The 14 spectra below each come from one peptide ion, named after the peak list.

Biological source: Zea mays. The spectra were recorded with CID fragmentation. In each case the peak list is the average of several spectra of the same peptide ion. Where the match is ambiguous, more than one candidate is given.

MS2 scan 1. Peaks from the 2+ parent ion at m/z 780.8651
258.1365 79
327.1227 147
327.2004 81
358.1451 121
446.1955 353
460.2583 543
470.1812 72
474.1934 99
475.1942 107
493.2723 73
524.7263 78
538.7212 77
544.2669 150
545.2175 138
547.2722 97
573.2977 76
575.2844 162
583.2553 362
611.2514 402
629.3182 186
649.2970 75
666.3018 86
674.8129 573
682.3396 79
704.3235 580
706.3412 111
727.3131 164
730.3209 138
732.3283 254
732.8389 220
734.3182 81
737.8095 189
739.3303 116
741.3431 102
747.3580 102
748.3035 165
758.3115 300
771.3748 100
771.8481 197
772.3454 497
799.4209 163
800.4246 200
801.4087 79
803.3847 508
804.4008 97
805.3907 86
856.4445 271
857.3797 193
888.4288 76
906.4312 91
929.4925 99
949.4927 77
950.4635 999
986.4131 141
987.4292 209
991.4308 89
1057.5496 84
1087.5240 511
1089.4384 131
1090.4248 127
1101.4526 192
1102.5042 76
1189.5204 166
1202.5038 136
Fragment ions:
327.1227: b3
446.1955: a4
460.2583: y3
474.1934: b4
544.2669: y8++
575.2844: y4
583.2553: a5
611.2514: b5
666.3018: y10-NH3++
674.8129: y10++
704.3235: y5
730.3209: a6
732.3283: y11++
732.8389: y11++ isotope
758.3115: b6
771.8481: parent-H2O++
772.3454: parent-NH3++
803.3847: y6
804.4008: y6 isotope
805.3907: y6 2nd isotope
857.3797: b7
950.4635: y7
986.4131: b8
1087.5240: y8
1101.4526: b9
Top candidate: PDNFHFVEDWVR, confident
Theoretical neutral mass: 1559.7157 Da | Intensity explained: 63% | Bond coverage: 9 of 11

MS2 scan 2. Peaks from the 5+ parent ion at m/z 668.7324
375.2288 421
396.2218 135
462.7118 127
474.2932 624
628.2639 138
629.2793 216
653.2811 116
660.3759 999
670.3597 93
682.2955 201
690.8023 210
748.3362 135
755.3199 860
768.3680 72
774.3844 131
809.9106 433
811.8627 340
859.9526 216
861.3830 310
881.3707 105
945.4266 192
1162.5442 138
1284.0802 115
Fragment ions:
375.2288: y3
474.2932: y4
629.2793: b6
653.2811: b13-H2O++
660.3759: y5
682.2955: b14-NH3++
690.8023: b14++
755.3199: b15++
774.3844: y13++
809.9106: y14++
811.8627: b16++
1284.0802: b25++
Top candidate: MGGHFVQGHVDGTGEIVAFRPDGDSLWVTVR, fairly confident
Theoretical neutral mass: 3338.6255 Da | Intensity explained: 74% | Bond coverage: 10 of 30

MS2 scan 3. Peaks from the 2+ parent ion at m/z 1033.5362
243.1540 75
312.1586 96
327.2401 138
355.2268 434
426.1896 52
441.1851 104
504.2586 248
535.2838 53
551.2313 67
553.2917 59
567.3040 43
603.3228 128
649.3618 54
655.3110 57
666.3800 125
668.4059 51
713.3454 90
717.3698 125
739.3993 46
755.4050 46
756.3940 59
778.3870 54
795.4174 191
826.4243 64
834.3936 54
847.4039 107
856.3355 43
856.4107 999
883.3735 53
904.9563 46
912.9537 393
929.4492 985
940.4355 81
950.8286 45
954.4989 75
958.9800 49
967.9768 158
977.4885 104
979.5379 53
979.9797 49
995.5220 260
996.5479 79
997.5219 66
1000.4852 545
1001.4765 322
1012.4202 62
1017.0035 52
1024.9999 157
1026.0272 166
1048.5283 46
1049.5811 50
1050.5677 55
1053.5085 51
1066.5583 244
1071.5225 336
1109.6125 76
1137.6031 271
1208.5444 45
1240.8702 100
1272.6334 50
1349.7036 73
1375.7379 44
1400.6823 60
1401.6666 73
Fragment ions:
327.2401: a3
355.2268: b3
426.1896: internal-PDNV
504.2586: y4
567.3040: b5
603.3228: y5
649.3618: b6-NH3
666.3800: b6
717.3698: y6
778.3870: b7-NH3
795.4174: b7
847.4039: y16-H2O++
856.4107: y16++
912.9537: y17++
929.4492: y8
958.9800: b18-H2O++
967.9768: b18++
995.5220: b9
1000.4852: y9
1001.4765: y9 isotope
1024.9999: parent-NH3++
1053.5085: y10-H2O
1066.5583: b10
1071.5225: y10
1109.6125: a11
1137.6031: b11
1349.7036: b13
1400.6823: y13
1401.6666: y13 isotope
Top candidate: LQIPDVETVAAPDNVKDEL, confident
Theoretical neutral mass: 2065.0579 Da | Intensity explained: 75% | Bond coverage: 12 of 18

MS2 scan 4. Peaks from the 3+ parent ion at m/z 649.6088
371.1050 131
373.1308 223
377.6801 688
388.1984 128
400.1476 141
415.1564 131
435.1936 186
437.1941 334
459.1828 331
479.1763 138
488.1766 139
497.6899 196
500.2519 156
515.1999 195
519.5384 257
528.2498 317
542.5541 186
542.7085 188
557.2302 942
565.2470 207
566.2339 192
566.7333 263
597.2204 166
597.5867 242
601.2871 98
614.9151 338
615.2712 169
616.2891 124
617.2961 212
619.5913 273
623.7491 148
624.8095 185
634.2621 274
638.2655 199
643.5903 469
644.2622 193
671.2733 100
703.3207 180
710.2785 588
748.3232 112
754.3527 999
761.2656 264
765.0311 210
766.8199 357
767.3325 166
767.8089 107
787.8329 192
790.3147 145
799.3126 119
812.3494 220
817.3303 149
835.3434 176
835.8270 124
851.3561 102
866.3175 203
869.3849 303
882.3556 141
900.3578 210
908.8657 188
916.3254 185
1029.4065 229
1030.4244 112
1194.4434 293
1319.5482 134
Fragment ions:
373.1308: y3
377.6801: y7++
388.1984: internal-KVC[Carbamidomethyl]
415.1564: b3
435.1936: y8++
500.2519: a4
515.1999: y9++
528.2498: b4
557.2302: y10-NH3++
597.2204: b10++
615.2712: b5
643.5903: parent-H2O+++
710.2785: y13++
754.3527: y7
766.8199: y14++
767.3325: y14++ isotope
787.8329: b14++
799.3126: b7-H2O
817.3303: b7
835.3434: y15++
851.3561: y8-H2O
869.3849: y8
900.3578: b8-H2O
1029.4065: y9
1030.4244: y9 isotope
Top candidate: NYHLSSN[Deamidated]TC[Carbamidomethyl]DPGKVC[Carbamidomethyl]GH, confident
Theoretical neutral mass: 1945.8047 Da | Intensity explained: 50% | Bond coverage: 9 of 16

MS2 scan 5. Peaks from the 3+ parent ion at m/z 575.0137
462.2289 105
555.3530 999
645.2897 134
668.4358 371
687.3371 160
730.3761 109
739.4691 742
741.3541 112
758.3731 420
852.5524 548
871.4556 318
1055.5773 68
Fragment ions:
462.2289: b5
555.3530: y5
668.4358: y6
687.3371: b7
730.3761: a8
739.4691: y7
741.3541: b8-NH3
758.3731: b8
852.5524: y8
871.4556: b9
1055.5773: b11
Top candidate: LSGGFPQAILALPALVR, fairly confident
Theoretical neutral mass: 1722.0192 Da | Intensity explained: 97% | Bond coverage: 7 of 16

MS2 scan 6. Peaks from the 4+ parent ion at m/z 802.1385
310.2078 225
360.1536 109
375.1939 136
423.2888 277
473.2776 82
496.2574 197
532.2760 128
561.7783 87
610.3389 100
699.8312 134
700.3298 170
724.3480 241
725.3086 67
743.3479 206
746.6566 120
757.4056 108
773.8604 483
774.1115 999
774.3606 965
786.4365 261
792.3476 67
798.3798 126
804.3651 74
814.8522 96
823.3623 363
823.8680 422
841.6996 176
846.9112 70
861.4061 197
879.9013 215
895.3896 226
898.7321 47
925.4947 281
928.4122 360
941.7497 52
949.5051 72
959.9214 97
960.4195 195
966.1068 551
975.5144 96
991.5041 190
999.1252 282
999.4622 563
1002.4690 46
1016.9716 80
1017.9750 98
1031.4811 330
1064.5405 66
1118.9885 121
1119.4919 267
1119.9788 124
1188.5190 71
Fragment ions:
310.2078: b3
423.2888: b4
473.2776: y5
496.2574: y9++
561.7783: y10++
610.3389: y6
699.8312: y12++
700.3298: y12++ isotope
724.3480: b13++
743.3479: y13++
757.4056: y7
773.8604: y27++++
774.1115: y27++++ isotope
774.3606: y27++++ 2nd isotope
814.8522: y14-NH3++
823.3623: y14++
823.8680: y14++ isotope
879.9013: y15++
895.3896: y23+++
928.4122: y24+++
959.9214: y16++
960.4195: y16++ isotope
966.1068: y25+++
991.5041: y9
999.1252: y26+++
999.4622: y26+++ isotope
1031.4811: y27+++
1118.9885: y20++
1119.4919: y20++ isotope
1119.9788: y20++ 2nd isotope
Top candidate: LPVLVYFHGGGFC[Carbamidomethyl]IC[Carbamidomethyl]SFEMPHFHAGGLR, confident
Theoretical neutral mass: 3204.5248 Da | Intensity explained: 78% | Bond coverage: 16 of 27

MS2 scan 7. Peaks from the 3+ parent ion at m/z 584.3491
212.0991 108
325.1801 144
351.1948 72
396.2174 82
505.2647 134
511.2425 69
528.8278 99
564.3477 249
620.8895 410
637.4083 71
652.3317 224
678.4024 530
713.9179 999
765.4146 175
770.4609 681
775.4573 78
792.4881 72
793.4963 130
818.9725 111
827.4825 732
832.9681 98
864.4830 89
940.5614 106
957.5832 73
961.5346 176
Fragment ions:
212.0991: b2
325.1801: b3
396.2174: b4
511.2425: b5
528.8278: y9++
564.3477: y10++
620.8895: y11++
637.4083: y5-NH3
678.4024: y12++
713.9179: y13++
770.4609: y14++
793.4963: y7-NH3
818.9725: y15-NH3++
827.4825: y15++
940.5614: y8-NH3
957.5832: y8
Top candidate: PNLADLAVFGVLRPIR, confident
Theoretical neutral mass: 1750.0254 Da | Intensity explained: 80% | Bond coverage: 8 of 15

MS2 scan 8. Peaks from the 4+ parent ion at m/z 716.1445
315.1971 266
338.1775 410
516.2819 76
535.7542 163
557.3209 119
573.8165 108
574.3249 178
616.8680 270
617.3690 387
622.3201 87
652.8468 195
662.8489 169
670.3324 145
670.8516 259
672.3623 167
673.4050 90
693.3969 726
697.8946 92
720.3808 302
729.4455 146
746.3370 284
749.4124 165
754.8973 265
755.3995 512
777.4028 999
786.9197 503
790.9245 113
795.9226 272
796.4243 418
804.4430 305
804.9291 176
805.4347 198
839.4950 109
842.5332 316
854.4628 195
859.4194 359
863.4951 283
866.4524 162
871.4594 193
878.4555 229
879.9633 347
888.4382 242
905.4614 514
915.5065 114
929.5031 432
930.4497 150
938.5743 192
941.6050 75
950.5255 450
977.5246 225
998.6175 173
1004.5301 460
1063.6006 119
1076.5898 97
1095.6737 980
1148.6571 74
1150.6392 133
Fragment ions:
315.1971: y3
516.2819: b5
557.3209: y5
720.3808: y6
777.4028: y7
786.9197: b15-H2O++
795.9226: b15++
796.4243: b15++ isotope
839.4950: b8
879.9633: b17++
888.4382: y8-NH3
905.4614: y8
929.5031: b18++
938.5743: b9
1004.5301: y9
Top candidate: LHPPAPLLVPHESTTPAVVQGYEIPAK, fairly confident
Theoretical neutral mass: 2860.5487 Da | Intensity explained: 35% | Bond coverage: 11 of 26

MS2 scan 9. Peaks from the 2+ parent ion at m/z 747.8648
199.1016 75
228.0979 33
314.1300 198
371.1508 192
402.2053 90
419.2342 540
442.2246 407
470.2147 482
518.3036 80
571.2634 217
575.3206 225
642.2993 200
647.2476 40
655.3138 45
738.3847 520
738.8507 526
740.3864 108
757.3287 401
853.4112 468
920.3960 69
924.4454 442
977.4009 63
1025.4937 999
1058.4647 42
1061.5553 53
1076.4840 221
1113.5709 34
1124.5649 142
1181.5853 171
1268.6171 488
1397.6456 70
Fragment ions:
199.1016: a2
314.1300: b3
371.1508: b4
402.2053: y3-NH3
419.2342: y3
442.2246: a5
470.2147: b5
518.3036: y4
571.2634: b6
575.3206: y5
642.2993: b7
738.3847: y6
738.8507: parent-H2O++
757.3287: b8
853.4112: y7
920.3960: b9
924.4454: y8
977.4009: b10
1025.4937: y9
1058.4647: b11-H2O
1076.4840: b11
1124.5649: y10
1181.5853: y11
1268.6171: y12
1397.6456: y13
Top candidate: PESGVTADYGVPFR, confident
Theoretical neutral mass: 1493.7151 Da | Intensity explained: 96% | Bond coverage: 11 of 13

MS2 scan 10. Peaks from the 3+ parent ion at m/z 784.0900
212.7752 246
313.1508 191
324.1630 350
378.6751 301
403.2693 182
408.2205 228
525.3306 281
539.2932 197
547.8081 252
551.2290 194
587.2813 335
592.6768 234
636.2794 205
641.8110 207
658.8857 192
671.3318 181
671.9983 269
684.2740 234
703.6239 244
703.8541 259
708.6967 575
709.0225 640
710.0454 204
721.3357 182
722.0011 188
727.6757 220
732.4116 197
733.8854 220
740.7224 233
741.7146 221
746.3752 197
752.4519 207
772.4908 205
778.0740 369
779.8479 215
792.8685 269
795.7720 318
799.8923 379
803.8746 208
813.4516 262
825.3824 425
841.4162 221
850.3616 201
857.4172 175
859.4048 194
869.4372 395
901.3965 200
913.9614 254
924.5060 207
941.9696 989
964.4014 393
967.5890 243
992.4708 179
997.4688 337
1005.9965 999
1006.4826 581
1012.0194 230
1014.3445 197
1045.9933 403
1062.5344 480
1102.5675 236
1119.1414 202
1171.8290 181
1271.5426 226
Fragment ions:
525.3306: b5
551.2290: y8++
636.2794: y10++
708.6967: y18+++
709.0225: y18+++ isotope
746.3752: y19+++
752.4519: b7
778.0740: parent-H2O+++
799.8923: y13++
850.3616: y6
941.9696: y16++
964.4014: y7
997.4688: y17-NH3++
1005.9965: y17++
1006.4826: y17++ isotope
1062.5344: y18++
1271.5426: y10
Top candidate: LLLQGLNITIIGHNDFYSYR, fairly confident
Theoretical neutral mass: 2349.2481 Da | Intensity explained: 39% | Bond coverage: 10 of 19

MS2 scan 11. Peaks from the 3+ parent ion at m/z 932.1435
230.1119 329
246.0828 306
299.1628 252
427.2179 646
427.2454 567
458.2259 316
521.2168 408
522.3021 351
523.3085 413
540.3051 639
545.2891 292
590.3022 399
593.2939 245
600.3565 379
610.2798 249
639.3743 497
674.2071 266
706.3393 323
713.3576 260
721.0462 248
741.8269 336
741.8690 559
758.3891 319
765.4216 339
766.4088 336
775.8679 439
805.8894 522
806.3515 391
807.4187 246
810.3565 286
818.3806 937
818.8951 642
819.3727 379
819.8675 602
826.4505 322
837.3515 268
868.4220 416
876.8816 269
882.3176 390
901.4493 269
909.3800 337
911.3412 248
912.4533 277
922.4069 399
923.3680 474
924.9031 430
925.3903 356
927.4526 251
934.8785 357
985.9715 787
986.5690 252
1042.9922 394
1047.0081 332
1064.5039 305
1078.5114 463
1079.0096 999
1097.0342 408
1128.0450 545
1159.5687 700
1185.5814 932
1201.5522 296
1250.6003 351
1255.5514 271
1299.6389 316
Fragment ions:
299.1628: b3
427.2179: b5
522.3021: y4
540.3051: b6
593.2939: y10++
639.3743: b7
765.4216: y7
807.4187: b9-NH3
912.4533: y8
985.9715: y17++
1042.9922: y18++
1078.5114: y19++
1079.0096: y19++ isotope
1128.0450: y20++
1185.5814: y10
Top candidate: LGQGAIVANPNC[Carbamidomethyl]STIIC[Carbamidomethyl]LM[Oxidation]AATPLHR, fairly confident
Theoretical neutral mass: 2793.4088 Da | Intensity explained: 29% | Bond coverage: 10 of 25

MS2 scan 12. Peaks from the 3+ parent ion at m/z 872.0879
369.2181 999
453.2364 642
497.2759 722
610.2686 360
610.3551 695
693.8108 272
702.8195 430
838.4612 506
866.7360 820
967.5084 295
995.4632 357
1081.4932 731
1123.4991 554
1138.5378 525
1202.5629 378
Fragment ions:
369.2181: y3
453.2364: b4
497.2759: y4
610.3551: y5
693.8108: b15-H2O++
702.8195: b15++
838.4612: y7
967.5084: y8
995.4632: y19++
1081.4932: y21++
1123.4991: b22++
Top candidate: PNQIGDAAGHEGASVNEEDLIQPPR, fairly confident
Theoretical neutral mass: 2613.2419 Da | Intensity explained: 75% | Bond coverage: 8 of 24

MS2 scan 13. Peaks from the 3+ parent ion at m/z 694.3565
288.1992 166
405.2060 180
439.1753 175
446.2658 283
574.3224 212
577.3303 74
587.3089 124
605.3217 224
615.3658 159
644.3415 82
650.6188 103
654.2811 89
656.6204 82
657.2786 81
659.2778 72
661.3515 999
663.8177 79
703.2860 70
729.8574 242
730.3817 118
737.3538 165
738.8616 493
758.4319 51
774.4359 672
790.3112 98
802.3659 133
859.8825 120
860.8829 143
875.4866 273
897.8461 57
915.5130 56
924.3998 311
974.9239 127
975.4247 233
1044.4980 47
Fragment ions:
405.2060: b3
439.1753: internal-PPED
446.2658: y4
574.3224: y5
577.3303: a5
587.3089: b5-H2O
605.3217: b5
661.3515: y6
703.2860: internal-PPEDYT
729.8574: y13-H2O++
738.8616: y13++
774.4359: y7
875.4866: y8
Top candidate: LYQLSPPEDYTLSQSLAR, fairly confident
Theoretical neutral mass: 2080.0477 Da | Intensity explained: 61% | Bond coverage: 7 of 17

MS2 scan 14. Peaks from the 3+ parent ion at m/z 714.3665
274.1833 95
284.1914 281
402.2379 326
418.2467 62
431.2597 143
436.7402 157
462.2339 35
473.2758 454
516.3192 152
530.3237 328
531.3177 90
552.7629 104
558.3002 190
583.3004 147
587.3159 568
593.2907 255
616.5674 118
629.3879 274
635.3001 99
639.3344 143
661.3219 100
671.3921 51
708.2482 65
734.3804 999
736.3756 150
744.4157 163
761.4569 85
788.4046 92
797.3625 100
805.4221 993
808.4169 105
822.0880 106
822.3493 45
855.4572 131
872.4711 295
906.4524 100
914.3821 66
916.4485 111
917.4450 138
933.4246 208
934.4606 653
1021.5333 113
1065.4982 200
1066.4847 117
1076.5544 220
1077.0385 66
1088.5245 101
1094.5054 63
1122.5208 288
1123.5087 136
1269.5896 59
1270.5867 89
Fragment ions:
274.1833: y2
284.1914: b3
402.2379: y4
431.2597: b4
473.2758: y5
530.3237: b5
531.3177: b5 isotope
552.7629: y11-H2O++
587.3159: y6
629.3879: b6
635.3001: y12++
734.3804: y7
744.4157: b7
788.4046: y8-NH3
797.3625: y15-H2O++
805.4221: y8
855.4572: b8-NH3
872.4711: b8
916.4485: y9-H2O
917.4450: y9-NH3
934.4606: y9
1065.4982: y10
1066.4847: y10 isotope
1076.5544: b10
1122.5208: y11
1123.5087: y11 isotope
1269.5896: y12
1270.5867: y12 isotope
Top candidate: LVAFVVDQFGMEAFNAAGVR, confident
Theoretical neutral mass: 2140.0775 Da | Intensity explained: 74% | Bond coverage: 15 of 19